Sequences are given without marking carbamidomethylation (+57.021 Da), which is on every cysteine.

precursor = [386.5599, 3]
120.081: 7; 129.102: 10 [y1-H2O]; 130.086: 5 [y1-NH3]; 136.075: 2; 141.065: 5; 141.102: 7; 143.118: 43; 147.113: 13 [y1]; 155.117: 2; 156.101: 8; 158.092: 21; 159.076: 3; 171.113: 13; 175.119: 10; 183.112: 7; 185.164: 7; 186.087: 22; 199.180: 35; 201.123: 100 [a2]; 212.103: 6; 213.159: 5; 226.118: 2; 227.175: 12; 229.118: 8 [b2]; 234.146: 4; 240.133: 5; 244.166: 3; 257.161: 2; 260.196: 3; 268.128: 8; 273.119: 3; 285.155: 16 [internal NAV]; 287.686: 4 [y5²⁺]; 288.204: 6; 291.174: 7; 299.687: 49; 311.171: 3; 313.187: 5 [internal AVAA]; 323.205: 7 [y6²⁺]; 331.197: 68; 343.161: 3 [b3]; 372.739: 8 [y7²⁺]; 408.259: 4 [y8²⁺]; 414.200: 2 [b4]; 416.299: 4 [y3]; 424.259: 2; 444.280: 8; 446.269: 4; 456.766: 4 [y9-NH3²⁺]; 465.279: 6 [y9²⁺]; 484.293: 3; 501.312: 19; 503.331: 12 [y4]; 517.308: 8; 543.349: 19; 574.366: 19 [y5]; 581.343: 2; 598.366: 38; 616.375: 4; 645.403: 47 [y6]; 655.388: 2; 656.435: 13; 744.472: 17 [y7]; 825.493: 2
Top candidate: DINAVAASLRK 0.98
Modifications: none
Elemental formula: C49H88N16O16
Precursor error: +1.3 ppm
Bond coverage: 8 of 10
Protein: eIF5-mimic protein 2 (BZW1, Q7L1Q6)
Position in protein: 198-208

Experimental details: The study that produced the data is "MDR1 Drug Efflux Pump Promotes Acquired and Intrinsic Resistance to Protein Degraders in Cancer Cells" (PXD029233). In terms of species, the sample is from Homo sapiens. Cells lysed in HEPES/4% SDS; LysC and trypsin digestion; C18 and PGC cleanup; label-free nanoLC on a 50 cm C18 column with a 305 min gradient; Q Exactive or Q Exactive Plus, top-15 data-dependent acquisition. Recorded for this sample: strain: SUM159; material: cancer cells; resistance: MZ1-resistant; extract: total proteome. The digestion used trypsin. Ion dissociation was performed by HCD.